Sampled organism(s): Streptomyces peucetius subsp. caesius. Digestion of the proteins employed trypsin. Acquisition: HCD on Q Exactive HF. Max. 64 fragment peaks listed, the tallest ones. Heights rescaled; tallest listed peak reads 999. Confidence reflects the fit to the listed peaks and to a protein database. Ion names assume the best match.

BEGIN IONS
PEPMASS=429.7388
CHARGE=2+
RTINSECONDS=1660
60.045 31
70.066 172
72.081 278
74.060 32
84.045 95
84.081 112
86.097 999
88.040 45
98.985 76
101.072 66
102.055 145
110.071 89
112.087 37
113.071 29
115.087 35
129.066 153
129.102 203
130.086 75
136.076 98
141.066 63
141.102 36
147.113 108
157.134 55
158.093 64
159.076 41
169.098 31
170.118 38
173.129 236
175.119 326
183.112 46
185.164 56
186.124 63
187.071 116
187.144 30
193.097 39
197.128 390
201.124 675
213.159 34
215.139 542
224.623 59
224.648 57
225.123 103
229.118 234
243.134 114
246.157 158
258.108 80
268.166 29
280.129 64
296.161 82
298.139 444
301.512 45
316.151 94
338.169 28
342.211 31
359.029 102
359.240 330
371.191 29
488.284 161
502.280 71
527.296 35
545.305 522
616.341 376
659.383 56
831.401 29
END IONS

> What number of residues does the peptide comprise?
8 residues in total.

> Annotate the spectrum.
84.045 -> immonium E-H2O, 86.097 -> immonium L/I, 101.072 -> AG-CO internal, 102.055 -> a1, 112.087 -> immonium R-NH3, 129.066 -> AG internal, 158.093 -> y1-NH3, 159.076 -> GE-CO internal, 175.119 -> y1, 187.071 -> GE internal, 215.139 -> a2, 225.123 -> b2-H2O, 243.134 -> b2, 246.157 -> y2, 258.108 -> AGE internal, 296.161 -> b3-H2O, 342.211 -> y3-NH3, 359.240 -> y3, 371.191 -> b4, 488.284 -> y4, 527.296 -> y5-H2O, 545.305 -> y5, 616.341 -> y6

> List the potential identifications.
ELAGELAR (prob. 99%)

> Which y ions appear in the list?
y1, y2, y3, y4, y5 and y6.

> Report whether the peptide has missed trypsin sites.
No.

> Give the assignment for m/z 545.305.
You are looking at y5 at m/z 545.305, which corresponds to the last 5 residues (GELAR), charge 1+.